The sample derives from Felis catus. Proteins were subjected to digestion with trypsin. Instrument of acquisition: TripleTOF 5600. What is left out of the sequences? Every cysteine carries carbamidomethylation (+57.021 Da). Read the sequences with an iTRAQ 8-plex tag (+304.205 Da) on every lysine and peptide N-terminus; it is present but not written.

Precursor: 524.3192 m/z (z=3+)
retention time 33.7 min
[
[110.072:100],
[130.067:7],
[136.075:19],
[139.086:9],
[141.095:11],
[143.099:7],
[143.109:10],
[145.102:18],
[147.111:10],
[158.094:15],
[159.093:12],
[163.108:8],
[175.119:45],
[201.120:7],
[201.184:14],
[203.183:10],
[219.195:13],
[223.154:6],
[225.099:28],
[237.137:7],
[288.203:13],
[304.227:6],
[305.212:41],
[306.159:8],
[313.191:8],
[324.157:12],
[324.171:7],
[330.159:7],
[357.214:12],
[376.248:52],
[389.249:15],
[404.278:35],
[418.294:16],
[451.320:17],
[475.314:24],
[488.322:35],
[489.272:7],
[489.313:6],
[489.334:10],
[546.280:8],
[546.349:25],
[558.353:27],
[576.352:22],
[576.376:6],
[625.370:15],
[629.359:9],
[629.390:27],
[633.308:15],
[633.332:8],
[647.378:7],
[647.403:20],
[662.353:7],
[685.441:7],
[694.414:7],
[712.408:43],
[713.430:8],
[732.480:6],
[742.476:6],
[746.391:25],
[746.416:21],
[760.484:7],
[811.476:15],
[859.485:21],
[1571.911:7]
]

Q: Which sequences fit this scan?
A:
1. ALGTLVSHVTLR 0.99

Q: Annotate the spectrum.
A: 175.12 y1, 288.20 y2, 389.25 y3, 488.32 y4, 625.37 y5, 313.19 y5 2+, 712.41 y6, 811.48 y7, 376.25 b1, 489.33 b2, 546.35 b3, 647.40 b4, 760.48 b5, 158.09 y1-NH3, 629.39 b4-H2O, 742.48 b5-H2O, 225.10 internal SH, 110.07 imm(H), 305.21 intact tag